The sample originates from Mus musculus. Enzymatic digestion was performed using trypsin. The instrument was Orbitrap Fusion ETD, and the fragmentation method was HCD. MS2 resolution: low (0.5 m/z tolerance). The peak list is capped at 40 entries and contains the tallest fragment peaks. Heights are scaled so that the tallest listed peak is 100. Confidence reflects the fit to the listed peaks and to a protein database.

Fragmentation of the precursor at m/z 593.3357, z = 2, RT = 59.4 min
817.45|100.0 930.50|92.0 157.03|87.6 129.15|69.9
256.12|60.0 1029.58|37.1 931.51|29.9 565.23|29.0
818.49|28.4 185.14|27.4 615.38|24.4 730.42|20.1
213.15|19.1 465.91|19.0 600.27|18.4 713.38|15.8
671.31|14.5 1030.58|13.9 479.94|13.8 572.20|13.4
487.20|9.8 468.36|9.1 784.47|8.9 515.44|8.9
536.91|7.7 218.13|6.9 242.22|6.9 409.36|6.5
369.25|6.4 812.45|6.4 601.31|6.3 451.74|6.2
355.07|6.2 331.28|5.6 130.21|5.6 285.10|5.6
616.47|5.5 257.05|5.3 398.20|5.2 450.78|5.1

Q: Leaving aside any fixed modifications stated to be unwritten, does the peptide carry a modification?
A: Yes, namely carbamylation on the N-terminus.

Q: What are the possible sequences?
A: [Carbamyl]-IVISDFHLAK
Certainty: very likely
Also possible: none in contention

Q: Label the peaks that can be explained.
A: a1 129.15, b1 157.03, y2 218.13, b2 256.12, y3 331.28, b3 369.25, y7^2 409.36, y8^2 465.91, y4 468.36, y9^2 515.44, y5 615.38, y5 M+1 616.47, y6-NH3 713.38, y6 730.42, y7 817.45, y7 M+1 818.49, y8 930.50, y8 M+1 931.51, y9 1029.58, y9 M+1 1030.58